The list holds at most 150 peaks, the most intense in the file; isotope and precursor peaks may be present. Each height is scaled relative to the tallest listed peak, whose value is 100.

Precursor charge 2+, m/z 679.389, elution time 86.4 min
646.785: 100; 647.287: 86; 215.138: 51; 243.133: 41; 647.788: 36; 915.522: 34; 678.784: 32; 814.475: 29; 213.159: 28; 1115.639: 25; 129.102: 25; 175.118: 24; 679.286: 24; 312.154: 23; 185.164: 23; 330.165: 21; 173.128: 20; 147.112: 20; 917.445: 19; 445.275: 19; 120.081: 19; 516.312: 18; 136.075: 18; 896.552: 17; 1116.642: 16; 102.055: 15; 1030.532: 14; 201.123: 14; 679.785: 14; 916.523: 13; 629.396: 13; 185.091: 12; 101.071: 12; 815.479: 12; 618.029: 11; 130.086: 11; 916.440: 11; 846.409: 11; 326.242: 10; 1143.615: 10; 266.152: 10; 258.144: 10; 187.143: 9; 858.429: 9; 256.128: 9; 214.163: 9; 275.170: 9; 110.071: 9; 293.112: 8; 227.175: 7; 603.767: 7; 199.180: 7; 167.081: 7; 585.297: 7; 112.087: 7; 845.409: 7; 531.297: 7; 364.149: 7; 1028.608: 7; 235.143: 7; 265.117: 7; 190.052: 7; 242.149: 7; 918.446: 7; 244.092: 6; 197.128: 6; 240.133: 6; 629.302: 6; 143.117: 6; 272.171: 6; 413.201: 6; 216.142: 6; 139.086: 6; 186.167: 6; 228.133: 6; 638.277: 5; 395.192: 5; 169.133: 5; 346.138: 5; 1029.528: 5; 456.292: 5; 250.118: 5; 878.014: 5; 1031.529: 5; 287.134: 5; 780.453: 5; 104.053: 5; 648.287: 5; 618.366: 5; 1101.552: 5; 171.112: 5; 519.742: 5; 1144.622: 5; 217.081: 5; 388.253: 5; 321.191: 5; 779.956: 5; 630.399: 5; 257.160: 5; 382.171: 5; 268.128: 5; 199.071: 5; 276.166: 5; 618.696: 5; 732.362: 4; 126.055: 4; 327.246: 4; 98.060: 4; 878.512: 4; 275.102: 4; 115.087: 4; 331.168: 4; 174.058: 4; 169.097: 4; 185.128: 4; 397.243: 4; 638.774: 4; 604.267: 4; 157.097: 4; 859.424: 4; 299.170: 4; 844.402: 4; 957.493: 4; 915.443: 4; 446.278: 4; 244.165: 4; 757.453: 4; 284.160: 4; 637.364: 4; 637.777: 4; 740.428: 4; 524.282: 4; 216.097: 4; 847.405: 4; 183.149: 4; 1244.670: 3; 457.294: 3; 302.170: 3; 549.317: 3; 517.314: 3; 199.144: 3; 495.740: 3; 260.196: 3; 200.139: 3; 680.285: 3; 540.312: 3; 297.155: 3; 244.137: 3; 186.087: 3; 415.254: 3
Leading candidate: IESLTGQLAGLQK (high)
Calculated monoisotopic mass: 1356.7613 Da; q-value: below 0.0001; Measured neutral mass: 1356.763 Da
Interpreted peaks: 215.138 [a2]; 243.133 [b2]; 915.522 [y9]; 814.475 [y8]; 1115.639 [y11]; 129.102 [y1-H2O]; 312.154 [b3-H2O]; 330.165 [b3]; 147.112 [y1]; 445.275 [y4]; 516.312 [y5]; 1116.642 [y11 isotope]; 102.055 [E immonium]; 916.523 [y9 isotope]; 629.396 [y6]; 101.071 [Q immonium]; 815.479 [y8 isotope]; 130.086 [y1-NH3]; 258.144 [y2-NH3]; 275.170 [y2]; 1028.608 [y10]; 242.149 [int LAG]; 216.142 [a2 isotope]; 287.134 [int TGQ]; 388.253 [y3]; 630.399 [y6 isotope]; 257.160 [y2-H2O]; 331.168 [b3 isotope]; 299.170 [int GQL]; 446.278 [y4 isotope]; 757.453 [y7]; 740.428 [y7-NH3]; 1244.670 [y12]; 302.170 [a3]; 549.317 [y11-H2O++]; 517.314 [y5 isotope]; 244.137 [b2 isotope]

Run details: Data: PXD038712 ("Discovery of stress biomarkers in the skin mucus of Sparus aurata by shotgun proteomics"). The sample comes from Sparus aurata. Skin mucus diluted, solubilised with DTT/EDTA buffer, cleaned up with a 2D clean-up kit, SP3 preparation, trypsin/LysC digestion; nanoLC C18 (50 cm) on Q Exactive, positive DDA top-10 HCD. Peptides were generated by digestion with trypsin. Acquisition instrument: Q Exactive.